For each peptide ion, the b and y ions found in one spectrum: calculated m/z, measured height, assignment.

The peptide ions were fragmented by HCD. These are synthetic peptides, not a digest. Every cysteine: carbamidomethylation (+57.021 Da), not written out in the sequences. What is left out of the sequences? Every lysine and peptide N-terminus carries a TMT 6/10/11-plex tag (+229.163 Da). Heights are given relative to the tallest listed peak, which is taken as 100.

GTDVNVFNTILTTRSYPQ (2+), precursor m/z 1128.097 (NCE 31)
147.076 -> 1 y1; 244.129 -> 26 y2; 287.192 -> 7 b1; 388.239 -> 8 b2
407.193 -> 4 y3; 503.266 -> 100 b3; 602.335 -> 20 b4; 650.326 -> 5 y5
716.378 -> 27 b5; 751.373 -> 8 y6; 815.446 -> 30 b6; 852.421 -> 13 y7
881.488 -> 12 b14 2+; 925.004 -> 10 b15 2+; 962.514 -> 14 b7; 965.505 -> 15 y8
985.005 -> 1 y17 2+; 1006.536 -> 38 b16 2+; 1055.062 -> 5 b17 2+; 1076.557 -> 10 b8
1078.589 -> 8 y9; 1177.605 -> 9 b9; 1179.637 -> 9 y10; 1290.689 -> 11 b10
1293.680 -> 12 y11; 1403.773 -> 6 b11; 1440.748 -> 19 y12; 1504.821 -> 2 b12
1539.817 -> 7 y13; 1653.859 -> 9 y14; 1752.928 -> 11 y15

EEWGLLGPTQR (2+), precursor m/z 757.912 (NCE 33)
175.119 -> 77 y1; 303.178 -> 12 y2; 359.213 -> 72 b1; 488.255 -> 98 b2
501.278 -> 21 y4; 558.299 -> 54 y5; 671.383 -> 40 y6; 674.335 -> 37 b3
731.356 -> 58 b4; 784.468 -> 16 y7; 841.489 -> 53 y8; 844.440 -> 100 b5
957.524 -> 89 b6; 1014.546 -> 63 b7; 1027.568 -> 65 y9; 1156.611 -> 46 y10
1212.646 -> 14 b9; 1340.705 -> 21 b10

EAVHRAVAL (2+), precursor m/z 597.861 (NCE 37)
132.102 -> 7 y1; 203.139 -> 20 y2; 333.692 -> 30 b4 2+; 359.213 -> 80 b1
411.743 -> 100 b5 2+; 430.250 -> 63 b2; 447.261 -> 57 b6 2+; 496.796 -> 93 b7 2+
529.318 -> 93 b3; 532.314 -> 87 b8 2+; 666.405 -> 67 y6; 765.473 -> 23 y7
836.510 -> 93 y8

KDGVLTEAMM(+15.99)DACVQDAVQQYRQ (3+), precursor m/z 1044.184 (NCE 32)
147.076 -> 6 y1; 294.218 -> 2 b1 2+; 303.178 -> 14 y2; 351.731 -> 42 b2 2+
380.242 -> 2 b3 2+; 429.776 -> 13 b4 2+; 466.241 -> 22 y3; 486.318 -> 17 b5 2+
536.842 -> 14 b6 2+; 594.299 -> 24 y4; 601.363 -> 60 b7 2+; 636.882 -> 100 b8 2+
702.402 -> 45 b9 2+; 722.358 -> 42 y5; 775.920 -> 17 b10 2+; 821.426 -> 21 y6
833.433 -> 58 b11 2+; 858.545 -> 9 b4; 868.952 -> 28 b12 2+; 892.464 -> 41 y7
948.967 -> 22 b13 2+; 971.629 -> 10 b5; 998.501 -> 10 b14 2+; 1007.490 -> 34 y8
1062.531 -> 6 b15 2+; 1072.677 -> 4 b6; 1120.044 -> 10 b16 2+; 1135.549 -> 43 y9
1155.563 -> 6 b17 2+; 1201.719 -> 12 b7; 1205.097 -> 3 b18 2+; 1234.617 -> 23 y10
1272.756 -> 12 b8; 1394.648 -> 15 y11; 1403.797 -> 6 b9; 1465.685 -> 10 y12
1580.712 -> 6 y13

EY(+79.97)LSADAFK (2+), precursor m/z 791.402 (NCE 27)
359.213 -> 21 b1; 376.276 -> 40 y1; 523.344 -> 17 y2; 594.381 -> 100 y3
602.242 -> 12 b2; 709.408 -> 15 y4; 715.327 -> 15 b3; 780.445 -> 12 y5
802.359 -> 7 b4; 867.477 -> 15 y6; 873.396 -> 7 b5; 980.561 -> 7 y7
988.423 -> 68 b6; 1059.460 -> 10 b7; 1206.528 -> 11 b8; 1223.591 -> 6 y8

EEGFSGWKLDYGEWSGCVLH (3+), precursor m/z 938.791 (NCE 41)
156.077 -> 100 y1; 269.161 -> 20 y2; 359.213 -> 15 b1; 368.229 -> 2 y3
488.255 -> 11 b2; 545.277 -> 8 b3; 690.372 -> 16 b8 2+; 692.345 -> 9 b4
746.914 -> 8 b9 2+; 779.377 -> 6 b5; 804.427 -> 46 b10 2+; 836.399 -> 8 b6
885.959 -> 6 b11 2+; 914.470 -> 11 b12 2+; 978.991 -> 15 b13 2+; 1022.478 -> 7 b7
1072.031 -> 2 b14 2+; 1144.057 -> 3 b16 2+; 1379.736 -> 2 b8

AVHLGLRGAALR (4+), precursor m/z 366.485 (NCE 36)
175.119 -> 38 y1; 269.171 -> 12 b3 2+; 288.203 -> 5 y2; 301.207 -> 97 b1
322.204 -> 2 y6 2+; 325.713 -> 1 b4 2+; 354.224 -> 7 b5 2+; 355.221 -> 6 y10 3+
359.240 -> 8 y3; 378.746 -> 3 y7 2+; 388.244 -> 1 y11 3+; 392.579 -> 2 b10 3+
400.276 -> 100 b2; 407.256 -> 58 y8 2+; 430.277 -> 4 y4; 463.798 -> 52 y9 2+
487.299 -> 29 y5; 532.328 -> 8 y10 2+; 537.335 -> 20 b3; 552.846 -> 2 b9 2+
581.862 -> 2 y11 2+; 588.364 -> 1 b10 2+

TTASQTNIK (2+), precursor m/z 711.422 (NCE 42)
331.218 -> 53 b1; 376.276 -> 100 y1; 432.266 -> 36 b2; 489.360 -> 31 y2
503.303 -> 38 b3; 590.335 -> 27 b4; 603.403 -> 25 y3; 704.450 -> 41 y4
718.393 -> 22 b5; 819.441 -> 31 b6; 919.541 -> 23 y6; 933.484 -> 65 b7
1091.626 -> 24 y8

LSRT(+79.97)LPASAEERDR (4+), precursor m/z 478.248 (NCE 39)
175.119 -> 63 y1; 223.627 -> 16 y3 2+; 288.148 -> 96 y4 2+; 290.146 -> 12 y2
293.697 -> 35 b3 2+; 343.254 -> 13 b1; 344.169 -> 10 y9 3+; 384.204 -> 24 b4 2+
430.286 -> 11 b2; 431.704 -> 12 y7 2+; 446.247 -> 7 y3; 467.223 -> 23 y8 2+
515.749 -> 100 y9 2+; 524.791 -> 6 b7 2+; 572.291 -> 22 y10 2+; 586.387 -> 4 b3
1030.491 -> 3 y9

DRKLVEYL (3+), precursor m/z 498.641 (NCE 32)
132.102 -> 100 y1; 251.153 -> 20 b2 2+; 295.165 -> 100 y2; 345.197 -> 60 b1
535.858 -> 40 b5 2+; 575.363 -> 40 y7 2+; 600.379 -> 100 b6 2+; 681.911 -> 40 b7 2+

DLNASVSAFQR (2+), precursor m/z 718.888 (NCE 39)
175.119 -> 77 y1; 303.178 -> 11 y2; 345.197 -> 100 b1; 450.246 -> 12 y3
458.281 -> 21 b2; 521.283 -> 7 y4; 572.324 -> 30 b3; 608.315 -> 10 y5
643.361 -> 27 b4; 707.383 -> 6 y6; 730.393 -> 34 b5; 794.416 -> 10 y7
829.462 -> 10 b6; 865.453 -> 10 y8; 916.494 -> 15 b7; 979.496 -> 12 y9
987.531 -> 11 b8; 1092.580 -> 25 y10; 1134.599 -> 3 b9; 1262.658 -> 4 b10

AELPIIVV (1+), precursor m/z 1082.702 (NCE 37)
301.207 -> 16 b1; 430.250 -> 100 b2; 543.334 -> 50 b3; 640.387 -> 22 b4
753.471 -> 23 b5; 866.555 -> 8 b6; 965.623 -> 2 b7